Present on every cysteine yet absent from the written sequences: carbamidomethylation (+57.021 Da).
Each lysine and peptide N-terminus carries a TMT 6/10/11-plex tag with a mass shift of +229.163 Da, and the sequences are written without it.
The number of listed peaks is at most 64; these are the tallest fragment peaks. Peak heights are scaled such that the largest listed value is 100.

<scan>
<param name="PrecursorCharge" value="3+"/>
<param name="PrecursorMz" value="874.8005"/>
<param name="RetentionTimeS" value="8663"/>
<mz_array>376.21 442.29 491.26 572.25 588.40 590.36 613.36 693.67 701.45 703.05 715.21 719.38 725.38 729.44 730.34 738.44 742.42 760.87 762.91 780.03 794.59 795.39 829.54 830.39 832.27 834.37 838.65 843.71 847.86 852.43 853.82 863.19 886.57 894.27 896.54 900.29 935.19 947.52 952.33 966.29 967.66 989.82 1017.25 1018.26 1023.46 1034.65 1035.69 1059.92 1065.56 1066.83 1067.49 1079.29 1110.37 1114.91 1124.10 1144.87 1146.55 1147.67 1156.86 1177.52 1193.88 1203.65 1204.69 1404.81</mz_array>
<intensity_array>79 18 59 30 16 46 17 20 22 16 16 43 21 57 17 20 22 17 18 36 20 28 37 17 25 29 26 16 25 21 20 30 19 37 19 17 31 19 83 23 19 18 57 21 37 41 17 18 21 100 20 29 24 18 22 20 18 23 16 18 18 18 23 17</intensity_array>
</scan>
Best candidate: LVNWSCTLNSAISDIEVDK (0.99)
Elemental formula: C109[13C]8H190N26[15N]2O37S
Monoisotopic mass: 2621.3776 Da
Precursor error: +0.8 ppm
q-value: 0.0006
From protein: Valine--tRNA ligase (VARS1, P26640)
Location: 474-492
Species: Homo sapiens
Residues whose order the peaks leave open: L1-V2, N3-W4, S5-L8, N9-S10, D14-I15
Annotated peaks: [(376.21, "y_1"), (442.29, "b_2"), (491.26, "y_2"), (590.36, "y_3"), (701.45, "y_11-H2O++ or y_4-H2O"), (703.05, "b_10++"), (719.38, "y_4"), (725.38, "b_4-NH3"), (729.44, "b_11-H2O++"), (738.44, "b_11++"), (742.42, "b_4"), (795.39, "b_12++"), (829.54, "b_5 or b_13-H2O++"), (838.65, "b_13++"), (947.52, "y_6"), (952.33, "b_15++"), (1017.25, "b_16++"), (1034.65, "y_7"), (1035.69, "y_7 isotope"), (1066.83, "b_17++"), (1124.10, "b_18++"), (1147.67, "y_8"), (1203.65, "b_8"), (1404.81, "b_10")]

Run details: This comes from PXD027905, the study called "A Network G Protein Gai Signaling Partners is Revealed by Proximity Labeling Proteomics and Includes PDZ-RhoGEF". The material is from Homo sapiens. The study used BioID2 proximity labeling in intact cells to find proteins that selectively interact with the GTP-bound (active) form of Gαi1. Biotinylated proteins from cells expressing BioID2-tagged Gαi1 constructs, including a constitutively active mutant, were compared by TMT 10-plex quantitative proteomics. All conditions are multiplexed in one pooled, fractionated sample. The protease here was trypsin. Spectra from Orbitrap Fusion, fragmentation method CID. Expect fragment mass errors of up to 0.5 m/z.